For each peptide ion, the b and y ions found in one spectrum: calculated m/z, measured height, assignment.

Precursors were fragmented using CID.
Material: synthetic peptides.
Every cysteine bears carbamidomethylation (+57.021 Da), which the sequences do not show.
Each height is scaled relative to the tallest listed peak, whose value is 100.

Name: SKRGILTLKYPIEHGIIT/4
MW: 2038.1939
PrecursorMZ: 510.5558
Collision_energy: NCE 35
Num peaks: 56
181.452 1 b5+++
215.132 1 b4++
216.134 1 b2
219.147 1 b6+++
233.150 2 y2
252.829 1 b7+++
270.661 1 y5++
271.674 1 b5++
290.524 1 b8+++
328.216 1 b6++
346.234 1 y3
372.235 1 b3
378.740 1 b7++
387.577 1 b10+++
403.255 1 y4
419.927 1 b11+++
428.583 1 y11+++
429.257 1 b4
435.282 1 b8++
440.250 1 y8++
457.622 1 b12+++
462.266 1 y12+++
499.329 2 b9++
500.636 1 b13+++
521.782 1 y9++
537.655 1 y14+++
540.314 1 y5
542.341 1 b5
546.323 2 b14+++
565.330 14 b15+++
580.861 2 b10++
585.830 1 y10++
603.024 76 b16+++
608.696 1 y16+++
629.388 1 b11++
640.719 100 b17+++
642.372 1 y11++
651.395 1 y17+++
655.425 1 b6
669.357 1 y6
685.930 1 b12++
692.895 1 y12++
749.437 1 y13++
750.451 1 b13++
756.473 1 b7
782.441 1 y7
805.979 1 y14++
818.980 1 b14++
834.490 1 y15++
847.491 1 b15++
869.557 1 b8
879.493 1 y8
904.033 2 b16++
997.652 1 b9
1042.557 1 y9
1160.715 1 b10

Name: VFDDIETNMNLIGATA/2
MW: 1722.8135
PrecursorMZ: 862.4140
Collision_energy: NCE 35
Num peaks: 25
247.144 1 b2
262.140 3 y3
319.161 18 y4
362.171 3 b3
432.245 19 y5
477.198 6 b4
545.329 10 y6
590.282 42 b5
659.372 26 y7
719.325 100 b6
790.413 26 y8
820.372 29 b7
904.456 26 y9
934.415 23 b8
1005.503 69 y10
1065.456 35 b9
1134.546 39 y11
1179.499 11 b10
1247.630 6 y12
1292.583 38 b11
1362.657 6 y13
1405.667 91 b12
1462.688 17 b13
1477.684 3 y14
1533.725 39 b14

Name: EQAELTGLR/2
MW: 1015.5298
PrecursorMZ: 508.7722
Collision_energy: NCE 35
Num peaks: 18
175.119 12 y1
258.108 6 b2
280.182 1 y5++
288.203 6 y2
329.146 2 b3
345.224 72 y3
380.222 5 y7++
444.251 1 y8++
446.272 100 y4
458.188 2 b4
559.356 97 y5
571.272 2 b5
672.320 2 b6
688.399 26 y6
729.341 1 b7
759.436 39 y7
842.425 1 b8
887.495 1 y8

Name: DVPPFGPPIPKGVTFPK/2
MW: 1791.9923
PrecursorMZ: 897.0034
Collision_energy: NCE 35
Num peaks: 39
312.155 1 b3
391.234 1 y3
409.208 1 b4
437.263 1 y8++
492.282 1 y4
542.332 1 y10++
556.277 1 b5
573.321 1 b11++
590.858 1 y11++
591.350 1 y5
613.298 2 b6
619.369 1 y12++
648.372 1 y6
651.366 1 b13++
692.903 1 y13++
710.351 1 b7
741.429 1 y14++
775.424 1 b15++
776.466 1 y7
789.956 100 y15++
807.404 1 b8
823.951 1 b16++
839.490 21 y16++
873.519 4 y8
920.488 1 b9
986.603 1 y9
1017.540 1 b10
1083.656 1 y10
1145.635 1 b11
1180.709 6 y11
1202.657 1 b12
1237.730 3 y12
1301.725 1 b13
1384.799 1 y13
1402.773 1 b14
1481.851 2 y14
1549.841 2 b15
1578.904 1 y15
1646.894 1 b16

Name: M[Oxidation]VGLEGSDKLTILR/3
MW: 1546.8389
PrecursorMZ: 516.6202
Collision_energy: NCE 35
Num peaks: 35
175.119 1 y1
201.147 1 y3++
247.111 6 b2
288.203 2 y2
304.133 1 b3
308.213 1 y5++
372.261 2 y6++
401.287 3 y3
417.217 2 b4
429.774 2 y7++
467.221 2 b9++
473.290 3 y8++
501.801 23 y9++
502.335 23 y4
523.763 1 b10++
546.259 2 b5
566.322 9 y10++
574.287 1 b11++
603.281 1 b6
615.419 3 y5
622.864 5 y11++
630.829 1 b12++
651.375 100 y12++
687.371 1 b13++
690.313 1 b7
700.909 8 y13++
743.514 1 y6
805.340 2 b8
858.541 1 y7
933.435 1 b9
945.573 1 y8
1002.594 1 y9
1046.519 1 b10
1131.637 1 y10
1147.566 1 b11

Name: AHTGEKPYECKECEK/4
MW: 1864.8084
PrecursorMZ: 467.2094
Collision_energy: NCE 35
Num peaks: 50
147.113 3 y1
208.775 20 b6+++
209.103 20 b2
218.597 1 y3++
231.779 1 y5+++
241.126 1 b7+++
276.155 1 y2
283.118 1 y4++
285.123 1 y6+++
295.480 3 b8+++
310.151 4 b3
312.659 1 b6++
328.137 1 y7+++
338.494 1 b9+++
347.165 1 y5++
361.185 1 b7++
367.172 2 b4
414.842 59 y9+++
427.181 42 y6++
434.536 3 b11+++
436.186 10 y3
457.541 2 y10+++
477.550 1 b12+++
491.702 3 y7++
496.215 7 b5
500.555 1 y11+++
507.238 12 b9++
519.562 22 y12+++
530.894 1 b13+++
553.245 100 y13+++
565.229 12 y4
573.234 7 y8++
573.908 25 b14+++
587.253 4 b10++
598.931 6 y14+++
621.760 78 y9++
624.310 6 b6
651.301 2 b11++
685.808 2 y10++
693.324 1 y5
715.822 1 b12++
721.363 1 b7
750.329 1 y11++
829.363 1 y13++
853.354 1 y6
884.426 1 b8
982.397 1 y7
1013.469 1 b9
1145.460 1 y8
1242.513 1 y9

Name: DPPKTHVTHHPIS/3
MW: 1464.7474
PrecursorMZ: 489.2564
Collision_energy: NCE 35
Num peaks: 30
213.087 8 b2
219.134 3 y2
227.126 3 y4++
270.145 2 b5++
295.656 1 y5++
310.140 2 b3
316.187 26 y3
338.674 3 b6++
346.180 6 y6++
388.208 13 b7++
395.714 20 y7++
438.732 16 b8++
453.246 23 y4
464.243 18 y8++
507.262 5 b9++
514.767 12 y9++
575.791 39 b10++
578.815 17 y10++
590.305 22 y5
624.318 46 b11++
627.341 100 y11++
676.341 11 b6
680.860 19 b12++
691.352 22 y6
775.410 1 b7
790.421 2 y7
876.457 1 b8
927.480 1 y8
1013.516 1 b9
1028.527 1 y9

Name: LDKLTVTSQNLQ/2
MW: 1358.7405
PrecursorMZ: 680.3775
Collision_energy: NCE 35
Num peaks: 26
229.118 2 b2
260.160 3 y2
357.213 19 b3
374.203 4 y3
386.234 1 b7++
470.297 19 b4
493.779 3 b9++
502.262 9 y4
550.801 11 b10++
566.322 3 y10++
571.345 42 b5
589.294 31 y5
607.343 40 b11++
623.836 2 y11++
670.413 100 b6
690.342 19 y6
771.461 55 b7
789.410 27 y7
858.493 13 b8
890.458 10 y8
986.552 19 b9
1003.542 8 y9
1100.595 13 b10
1131.637 2 y10
1213.679 23 b11
1246.664 1 y11

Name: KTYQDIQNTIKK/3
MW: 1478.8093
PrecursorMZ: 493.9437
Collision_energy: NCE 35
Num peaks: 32
147.113 2 y1
197.110 1 b3++
230.150 1 b2
245.173 1 y4++
261.140 1 b4++
275.208 4 y2
302.195 2 y5++
366.224 5 y6++
375.195 2 b6++
388.292 4 y3
393.213 2 b3
422.766 100 y7++
439.224 1 b7++
480.280 2 y8++
489.340 1 y4
496.246 1 b8++
521.272 2 b4
546.770 2 b9++
603.312 27 b10++
603.382 27 y5
636.299 38 b5
667.359 8 b11++
731.441 17 y6
749.383 8 b6
844.525 2 y7
877.441 2 b7
959.552 2 y8
991.484 1 b8
1087.611 1 y9
1092.532 1 b9
1205.616 2 b10
1250.674 1 y10

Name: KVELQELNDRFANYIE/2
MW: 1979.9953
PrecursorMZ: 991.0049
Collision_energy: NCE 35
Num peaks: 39
357.213 2 b3
424.208 1 y3
470.297 2 b4
477.766 1 b8++
514.246 1 y8++
535.280 1 b9++
538.251 1 y4
571.267 1 y9++
598.356 2 b5
609.288 2 y5
613.330 1 b10++
627.809 1 y10++
692.331 1 y11++
722.383 4 b12++
727.398 4 b6
756.356 2 y6
756.360 2 y12++
779.405 16 b13++
840.483 5 b7
860.936 53 b14++
877.423 1 y14++
912.457 15 y7
917.478 100 b15++
926.957 3 y15++
954.525 4 b8
1027.484 5 y8
1069.552 14 b9
1141.527 9 y9
1225.654 5 b10
1254.611 9 y10
1372.722 4 b11
1383.654 8 y11
1443.759 6 b12
1511.713 4 y12
1557.802 2 b13
1624.797 4 y13
1720.865 1 b14
1753.839 3 y14
1852.908 1 y15

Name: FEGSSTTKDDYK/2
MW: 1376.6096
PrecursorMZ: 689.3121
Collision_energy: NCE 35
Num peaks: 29
277.118 8 b2
310.176 62 y2
334.140 3 b3
385.190 1 y6++
421.172 2 b4
425.203 9 y3
435.714 1 y7++
477.214 1 b9++
479.230 1 y8++
508.204 1 b5
522.746 2 y9++
534.728 1 b10++
540.230 6 y4
551.257 42 y10++
609.251 1 b6
615.778 9 y11++
616.259 9 b11++
668.325 5 y5
710.299 1 b7
769.373 8 y6
838.394 2 b8
870.420 8 y7
953.421 12 b9
957.452 13 y8
1044.484 4 y9
1068.448 100 b10
1101.506 27 y10
1230.548 1 y11
1231.511 11 b11

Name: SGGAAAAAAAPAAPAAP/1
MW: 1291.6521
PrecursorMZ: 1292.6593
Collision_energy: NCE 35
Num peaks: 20
426.235 1 y5
486.231 2 b7
557.268 4 b8
594.325 32 y7
628.305 8 b9
665.362 10 y8
699.342 36 b10
736.399 2 y9
796.395 11 b11
807.436 2 y10
867.432 23 b12
878.473 1 y11
938.469 100 b13
949.510 2 y12
1020.547 1 y13
1035.522 4 b14
1091.584 1 y14
1106.559 12 b15
1148.606 1 y15
1177.596 87 b16

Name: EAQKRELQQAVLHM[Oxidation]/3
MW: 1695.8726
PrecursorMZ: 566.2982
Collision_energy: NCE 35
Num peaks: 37
166.053 12 y1
201.087 1 b2
229.124 1 b4++
258.136 2 y4++
303.112 28 y2
307.174 1 b5++
329.146 2 b3
357.684 2 y6++
371.696 3 b6++
416.196 16 y3
421.713 4 y7++
457.241 3 b4
478.255 6 y8++
492.267 9 b8++
515.265 21 y4
542.776 4 y9++
586.302 24 y5
591.815 11 b10++
613.342 2 b5
620.827 29 y10++
641.349 17 b11++
684.874 16 y11++
697.891 56 b12++
714.360 15 y6
742.384 3 b6
748.904 16 y12++
766.421 100 b13++
784.422 2 y13++
842.419 5 y7
855.468 13 b7
955.503 2 y8
983.527 5 b8
1084.546 1 y9
1111.585 1 b9
1182.623 1 b10
1281.691 1 b11
1394.775 2 b12

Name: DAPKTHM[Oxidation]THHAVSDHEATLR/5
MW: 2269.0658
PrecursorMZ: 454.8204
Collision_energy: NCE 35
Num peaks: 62
144.605 1 y2++
175.119 15 y1
187.071 33 b2
195.129 3 y3++
230.648 2 y4++
257.137 1 b5++
281.144 1 y7+++
284.124 3 b3
288.203 10 y2
295.169 4 y5++
310.154 1 y8+++
325.666 8 b6++
343.177 3 y9+++
363.698 31 y6++
366.856 6 y10+++
389.251 26 y3
391.514 16 b10+++
399.184 3 b7++
412.542 91 y11+++
415.193 36 b11+++
421.212 31 y7++
448.216 31 b12+++
458.229 2 y12+++
460.288 39 y4
464.728 21 y8++
477.226 6 b13+++
491.911 14 y13+++
513.267 32 b5
514.262 100 y9++
515.569 37 b14+++
518.237 47 b9++
540.923 54 y14+++
549.781 47 y10++
561.255 30 b15+++
586.609 28 y15+++
586.767 28 b10++
589.330 39 y5
604.269 1 b16+++
618.310 8 y11++
620.292 24 y16+++
622.285 1 b11++
650.326 3 b6
661.631 3 b18+++
662.990 7 y17+++
671.820 1 b12++
686.839 1 y12++
695.341 1 y18+++
699.325 1 b19+++
715.336 2 b13++
719.020 1 y19+++
726.389 2 y6
772.849 15 b14++
797.361 1 b7
810.881 2 y14++
841.379 1 b15++
841.416 1 y7
879.410 1 y15++
898.409 1 b8
928.448 1 y8
1042.508 1 y18++
1098.554 1 y10
1235.613 1 y11